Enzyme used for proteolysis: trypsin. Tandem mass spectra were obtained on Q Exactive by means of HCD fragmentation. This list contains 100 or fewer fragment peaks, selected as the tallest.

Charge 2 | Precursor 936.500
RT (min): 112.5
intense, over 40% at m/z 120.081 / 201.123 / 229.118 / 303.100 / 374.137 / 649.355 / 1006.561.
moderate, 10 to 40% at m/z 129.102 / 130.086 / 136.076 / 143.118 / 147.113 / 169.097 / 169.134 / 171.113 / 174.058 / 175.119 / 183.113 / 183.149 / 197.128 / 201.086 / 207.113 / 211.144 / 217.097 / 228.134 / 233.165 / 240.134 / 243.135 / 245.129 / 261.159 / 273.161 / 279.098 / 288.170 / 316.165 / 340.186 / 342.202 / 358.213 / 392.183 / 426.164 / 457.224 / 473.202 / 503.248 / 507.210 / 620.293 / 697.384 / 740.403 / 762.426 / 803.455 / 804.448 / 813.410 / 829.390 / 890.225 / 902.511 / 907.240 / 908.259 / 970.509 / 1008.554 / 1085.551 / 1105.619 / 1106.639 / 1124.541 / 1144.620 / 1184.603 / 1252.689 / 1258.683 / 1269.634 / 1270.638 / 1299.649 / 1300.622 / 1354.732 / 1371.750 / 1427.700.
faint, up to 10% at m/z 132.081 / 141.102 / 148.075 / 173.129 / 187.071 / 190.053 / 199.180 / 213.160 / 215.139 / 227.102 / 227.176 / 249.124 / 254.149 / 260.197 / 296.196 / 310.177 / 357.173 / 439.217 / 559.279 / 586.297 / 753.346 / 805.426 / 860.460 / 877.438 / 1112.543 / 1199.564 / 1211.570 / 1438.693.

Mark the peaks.
120.08 = imm(F); 129.10 = y1-H2O; 130.09 = y1-NH3; 136.08 = imm(Y); 147.11 = y1; 201.12 = a2; 229.12 = b2; 310.18 = y2; 340.19 = internal PLE; 342.20 = b3; 358.21 = internal PFL; 392.18 = internal IDY; 426.16 = internal DYF; 439.22 = y3; 457.22 = b4; 503.25 = internal PLEY; 620.29 = b5; 649.36 = y5; 762.43 = y6; 1006.56 = y8; 1105.62 = y9; 1252.69 = y10

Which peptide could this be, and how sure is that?
N(+0.98)LIDYFVPFLPLEYK
P(correct): 98%
Not ruled out: none